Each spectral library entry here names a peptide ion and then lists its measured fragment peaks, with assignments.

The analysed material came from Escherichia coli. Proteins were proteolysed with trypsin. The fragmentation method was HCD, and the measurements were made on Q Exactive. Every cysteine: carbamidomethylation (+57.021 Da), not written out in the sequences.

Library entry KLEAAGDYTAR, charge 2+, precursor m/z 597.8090
84.04 <1> [Imm-E-H2O] 84.08 <100> [Imm-K-NH3] 85.06 <2> 86.10 <8> [Imm-L/I] 91.60 <1> 96.30 <1> 101.07 <1> 101.11 <9> [a1]
102.06 <1> [Imm-E] 102.09 <1> 105.94 <2> 110.07 <5> 112.09 <1> [Imm-R-NH3] 129.10 <82> 130.09 <1> 136.08 <4> [Imm-Y]
147.11 <1> 155.12 <4> 158.09 <2> [y1-NH3] 159.09 <1> 173.09 <2> [TA internal] 175.12 <11> [y1] 195.11 <3> 197.16 <11>
201.09 <1> [EA internal] 213.12 <4> 214.19 <3> [a2] 215.14 <2> [LE-CO internal] 224.18 <6> [b2-H2O] 225.16 <4> [b2-NH3] 229.13 <2> [y2-NH3] 242.19 <6> [b2]
243.13 <3> [LE internal] 244.09 <2> [AGD internal] 246.16 <2> [y2] 266.16 <1> 284.17 <1> 285.23 <1> 314.17 <2> [LEA internal] 315.13 <1> [AAGD internal]
325.22 <2> 330.18 <2> [y3-NH3] 336.19 <1> 347.20 <2> [y3] 353.22 <5> [b3-H2O] 354.20 <1> [b3-NH3] 371.23 <4> [b3] 414.27 <1> [a4]
423.25 <1> 426.16 <1> 442.27 <2> [b4] 451.25 <1> 493.24 <1> [y4-NH3] 510.27 <25> [y4] 513.30 <2> [b5] 589.30 <2>
625.29 <2> [y5] 682.31 <13> [y6] 685.35 <2> [b7] 753.35 <16> [y7] 824.39 <25> [y8] 935.42 <5> [y9-H2O] 953.43 <37> [y9] 1066.51 <18> [y10]
1076.49 <2>
Estimated confidence: 99%

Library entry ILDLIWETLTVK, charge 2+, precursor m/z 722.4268
110.07 <3> 120.08 <6> 129.10 <7> [y1-H2O] 130.06 <2> 130.09 <6> [y1-NH3] 141.10 <2> 147.11 <12> [y1] 154.16 <2>
157.13 <20> 159.09 <11> [Imm-W] 173.13 <3> [TV-CO internal] 175.12 <14> 183.11 <2> [TV-H2O internal] 185.13 <14> 187.14 <2> [TL-CO internal] 197.13 <2> [TL-H2O internal]
199.18 <63> [a2] 201.12 <12> [TV internal] 211.14 <2> 213.09 <2> [ET-H2O internal] 215.14 <4> [TL internal] 227.18 <31> [b2] 229.12 <23> [LD internal] 231.10 <2> [ET internal]
245.08 <2> 246.18 <7> [y2] 253.19 <2> 256.16 <3> 258.11 <4> 267.24 <4> 272.18 <2> 288.13 <2> [WE-CO internal]
290.15 <2> 295.24 <3> 296.20 <3> 297.18 <2> 298.18 <6> [TLT-H2O internal] 300.16 <8> 314.21 <3> [a3] 316.13 <9> [WE internal]
316.19 <4> [TLT internal] 322.19 <2> 326.17 <3> 342.20 <100> [b3] 347.23 <16> [y3] 371.19 <7> 382.14 <2> 397.24 <3>
399.17 <9> [WET-H2O internal] 400.15 <2> 409.21 <4> 409.28 <2> 410.26 <4> 413.24 <4> 417.18 <9> [WET internal] 423.23 <2>
427.22 <4> 427.29 <12> [a4] 429.21 <3> [IWE internal] 439.25 <2> 442.30 <2> [y4-H2O] 445.23 <2> [ETLT internal] 455.29 <13> [b4] 460.31 <8> [y4]
472.27 <2> 484.27 <4> 500.21 <2> 512.25 <5> 526.28 <2> 528.28 <4> [DLIW internal] 530.26 <3> [IWET internal] 534.27 <6>
543.35 <2> [y5-H2O] 561.36 <15> [y5] 595.29 <3> 613.30 <5> 625.33 <2> 631.31 <2> 657.32 <2> 663.31 <5>
672.39 <2> [y6-H2O] 690.40 <11> [y6] 694.35 <3> 712.36 <2> 726.38 <2> 740.36 <3> 758.37 <2> 776.40 <9>
847.43 <14> 853.45 <2> 858.47 <3> [y7-H2O] 876.48 <34> [y7] 960.52 <7> 989.57 <12> [y8] 1031.55 <7> 1102.65 <4> [y9]
1146.58 <9> 1217.68 <11> [y10] 1259.66 <4> 1330.77 <3> [y11]
Estimated confidence: 99%

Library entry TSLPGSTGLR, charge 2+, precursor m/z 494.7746
70.07 <41> [Imm-P] 72.08 <9> 74.06 <6> [a1] 76.38 <3> 84.04 <3> 84.08 <7> 86.10 <100> [Imm-L/I] 87.06 <1>
88.04 <1> 95.06 <2> 96.29 <4> 98.06 <2> 102.06 <3> 110.07 <12> 112.09 <1> [Imm-R-NH3] 115.09 <2>
116.07 <4> 120.08 <8> 122.07 <8> 127.05 <3> 127.09 <3> [PG-CO internal] 129.10 <7> 130.09 <3> 136.08 <3>
141.10 <1> 143.08 <3> 143.12 <3> [GL-CO internal] 147.11 <3> 150.07 <6> 155.08 <8> [PG internal] 158.09 <3> [y1-NH3] 161.09 <11> [a2]
162.07 <1> 167.09 <24> 171.08 <13> [b2-H2O] 171.11 <2> [GL internal] 173.09 <3> 173.13 <3> [SL-CO internal] 175.12 <11> [y1] 179.09 <3>
181.10 <8> 183.15 <2> 185.17 <2> 186.12 <1> 189.09 <15> [b2] 199.11 <1> 201.09 <3> 201.12 <2> [SL internal]
207.09 <4> 209.09 <8> 212.14 <1> 217.13 <2> 223.12 <2> 223.16 <1> 233.10 <3> 240.13 <1>
242.11 <2> [PGS internal] 251.11 <17> 258.15 <1> [y5-H2O²⁺] 267.11 <1> 275.11 <2> 278.13 <1> 284.16 <10> [b3-H2O] 288.20 <1> [y2]
296.16 <1> 302.16 <2> 304.14 <2> 328.17 <2> 330.16 <7> 335.19 <5> [y7-H2O²⁺] 343.16 <1> [PGST internal] 344.19 <36> [y7²⁺]
345.23 <2> [y3] 346.18 <1> 348.17 <1> 400.74 <1> [y8²⁺] 423.21 <1> 446.27 <3> [y4] 449.23 <10> 466.25 <1>
467.24 <3> 477.22 <3> 485.27 <2> 513.27 <2> [PGSTGL internal] 516.34 <1> 530.30 <1> 533.30 <6> [y5] 590.33 <25> [y6]
643.35 <2> 645.37 <1> 669.37 <3> [y7-H2O] 670.35 <3> [y7-NH3] 687.38 <63> [y7] 800.46 <2> [y8]
Estimated confidence: 99%

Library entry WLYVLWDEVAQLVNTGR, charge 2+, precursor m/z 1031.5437
143.12 <27> 159.09 <37> [Imm-W] 231.06 <19> 235.14 <18> [YV-CO internal] 240.89 <14> 244.09 <17> 255.15 <28> 256.20 <13>
263.14 <26> [YV internal] 270.67 <15> 272.17 <54> [a2] 300.17 <100> [b2] 463.24 <42> [b3] 609.64 <15> 787.44 <25> [y7] 858.48 <24> [y8]
859.50 <17> 897.49 <16> 1086.58 <41> [y10] 1201.61 <36> [y11] 1387.69 <61> [y12] 1487.39 <16> 1500.77 <54> [y13]
Estimated confidence: 99%

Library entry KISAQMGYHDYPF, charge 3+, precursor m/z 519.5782
110.07 <81> [Imm-H] 115.09 <3> 119.05 <4> 120.08 <31> [Imm-F] 129.07 <5> 129.10 <100> 130.07 <3> 130.09 <17>
131.08 <3> 132.08 <7> 136.08 <43> [Imm-Y] 141.10 <5> 143.12 <26> 145.10 <4> 147.11 <12> 153.10 <6>
158.09 <3> 159.08 <4> 159.09 <7> 166.06 <3> 166.09 <3> [y1] 167.09 <5> 169.10 <4> 169.13 <5>
171.11 <14> 175.12 <15> 177.10 <4> 183.11 <3> 183.15 <4> 187.11 <5> 197.13 <5> 197.16 <17>
198.09 <7> 199.11 <3> 201.11 <3> 201.12 <9> 204.13 <8> 207.11 <3> 214.19 <3> [a2] 215.14 <8>
224.18 <4> [b2-H2O] 225.16 <3> [b2-NH3] 228.13 <4> 235.11 <5> 239.11 <6> 241.12 <4> 242.19 <9> [b2] 243.11 <16>
243.13 <8> 253.09 <24> 258.14 <4> 261.16 <5> 263.14 <27> [y2] 264.17 <4> 270.12 <4> 272.12 <3>
275.17 <4> 287.13 <4> [SAQ internal] 301.13 <3> 303.20 <4> 333.19 <5> 342.17 <4> 358.15 <4> [GYH internal] 372.26 <4> [a4]
385.21 <4> 388.16 <4> 389.18 <4> 398.15 <4> 400.26 <6> [b4] 407.19 <4> 416.16 <9> [YHD internal] 417.28 <6>
473.18 <16> [GYHD internal] 483.29 <4> 492.28 <7> 494.75 <5> 508.75 <8> [b9²⁺] 511.29 <3> [b5-NH3] 528.32 <5> [b5] 530.27 <5>
557.27 <3> 557.75 <9> [b10-NH3²⁺] 566.26 <36> [b10²⁺] 568.26 <3> 585.37 <17> 601.37 <3> 604.22 <9> 608.25 <5>
633.80 <7> 636.24 <4> 679.33 <3> 698.46 <9> 715.25 <5> 739.29 <3> 775.32 <3> 797.52 <13>
879.44 <9> [b8] 890.34 <19> 1003.43 <6> 1025.41 <4>
Estimated confidence: 99%